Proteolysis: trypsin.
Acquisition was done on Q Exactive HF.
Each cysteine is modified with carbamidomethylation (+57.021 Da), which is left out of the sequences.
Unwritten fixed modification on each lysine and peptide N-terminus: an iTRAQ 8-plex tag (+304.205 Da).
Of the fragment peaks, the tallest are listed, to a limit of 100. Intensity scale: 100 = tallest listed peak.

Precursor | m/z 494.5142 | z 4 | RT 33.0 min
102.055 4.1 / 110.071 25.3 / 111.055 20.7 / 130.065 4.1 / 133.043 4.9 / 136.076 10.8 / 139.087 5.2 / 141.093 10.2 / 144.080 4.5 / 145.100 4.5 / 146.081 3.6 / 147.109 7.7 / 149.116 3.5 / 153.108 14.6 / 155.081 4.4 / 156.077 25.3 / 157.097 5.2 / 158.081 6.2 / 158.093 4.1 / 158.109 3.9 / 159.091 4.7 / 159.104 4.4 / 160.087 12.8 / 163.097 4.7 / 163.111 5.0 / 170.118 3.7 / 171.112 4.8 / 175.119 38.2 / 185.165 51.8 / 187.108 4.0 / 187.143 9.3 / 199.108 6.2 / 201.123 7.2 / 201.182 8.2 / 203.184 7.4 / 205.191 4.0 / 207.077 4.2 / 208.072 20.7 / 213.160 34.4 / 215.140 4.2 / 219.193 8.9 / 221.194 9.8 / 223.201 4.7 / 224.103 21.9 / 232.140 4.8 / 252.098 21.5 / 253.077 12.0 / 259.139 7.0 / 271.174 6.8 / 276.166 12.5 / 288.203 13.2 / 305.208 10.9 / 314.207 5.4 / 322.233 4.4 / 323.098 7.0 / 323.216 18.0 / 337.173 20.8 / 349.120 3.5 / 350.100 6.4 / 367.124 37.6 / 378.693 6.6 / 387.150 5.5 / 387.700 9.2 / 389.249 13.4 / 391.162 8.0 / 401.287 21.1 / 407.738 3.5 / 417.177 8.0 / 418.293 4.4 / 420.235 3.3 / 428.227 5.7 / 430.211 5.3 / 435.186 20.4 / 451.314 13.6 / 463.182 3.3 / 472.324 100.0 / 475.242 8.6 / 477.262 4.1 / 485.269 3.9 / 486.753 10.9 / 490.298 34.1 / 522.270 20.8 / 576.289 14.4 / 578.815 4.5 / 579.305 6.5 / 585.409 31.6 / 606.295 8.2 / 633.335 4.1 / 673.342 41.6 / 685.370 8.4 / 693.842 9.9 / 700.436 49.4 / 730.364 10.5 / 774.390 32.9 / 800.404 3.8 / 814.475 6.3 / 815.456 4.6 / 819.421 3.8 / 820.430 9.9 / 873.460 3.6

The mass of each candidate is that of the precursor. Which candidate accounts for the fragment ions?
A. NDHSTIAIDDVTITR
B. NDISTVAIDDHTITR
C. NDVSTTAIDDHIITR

(A)
b and y ions matched in the spectrum: 10 for A, 4 for B and 3 for C.

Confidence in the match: 0.99
Fragment assignments:
110.071,immonium H
158.093,y1-NH3
175.119,y1
259.139,y2-NH3
276.166,y2
389.249,y3
430.211,b5(2+)
486.753,b6(2+)
490.298,y4
522.270,b7(2+)
578.815,b8(2+)
693.842,b10(2+)
819.421,y7